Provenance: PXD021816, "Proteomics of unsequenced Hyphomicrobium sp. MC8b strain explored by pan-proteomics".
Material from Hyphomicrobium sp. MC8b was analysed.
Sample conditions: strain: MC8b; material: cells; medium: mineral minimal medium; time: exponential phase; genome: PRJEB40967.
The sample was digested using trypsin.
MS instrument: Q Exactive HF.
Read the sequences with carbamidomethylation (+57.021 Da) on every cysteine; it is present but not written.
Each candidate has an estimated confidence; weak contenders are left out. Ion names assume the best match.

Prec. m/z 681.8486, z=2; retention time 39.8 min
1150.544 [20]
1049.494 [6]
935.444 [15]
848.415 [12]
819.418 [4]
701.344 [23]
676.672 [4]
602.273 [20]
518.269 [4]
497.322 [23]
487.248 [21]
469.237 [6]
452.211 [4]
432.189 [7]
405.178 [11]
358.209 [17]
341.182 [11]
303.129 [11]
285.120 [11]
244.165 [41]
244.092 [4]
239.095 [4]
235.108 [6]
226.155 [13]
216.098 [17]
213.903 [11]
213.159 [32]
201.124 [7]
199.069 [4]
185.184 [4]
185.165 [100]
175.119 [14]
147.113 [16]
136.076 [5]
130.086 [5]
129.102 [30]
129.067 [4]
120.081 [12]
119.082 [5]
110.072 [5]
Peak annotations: 147.11 y1 +K, 244.17 y2 +P, 358.21 y3 +N, 701.34 y6 +LDD, 848.42 y7 +F, 935.44 y8 +S, 1049.49 y9 +N, 1150.54 y10 +T, 213.16 b2 +IV, 129.10 y1-H2O, 130.09 y1-NH3, 226.16 y2-H2O, 341.18 y3-NH3, 185.17 a2, 201.12 internal VT, 216.10 internal TN, 235.11 internal SF, 285.12 internal TNS-H2O, 303.13 internal TNS, 120.08 immonium F
Best hit: IVTNSFLDDNPK
Estimated confidence: confident, 99%
Formula: C60H95N15O21
Mass error: -0.0 ppm
Intensity explained: 71%
Measured neutral mass: 1361.683 Da
Order taken from the database: I1-V2, L7-D9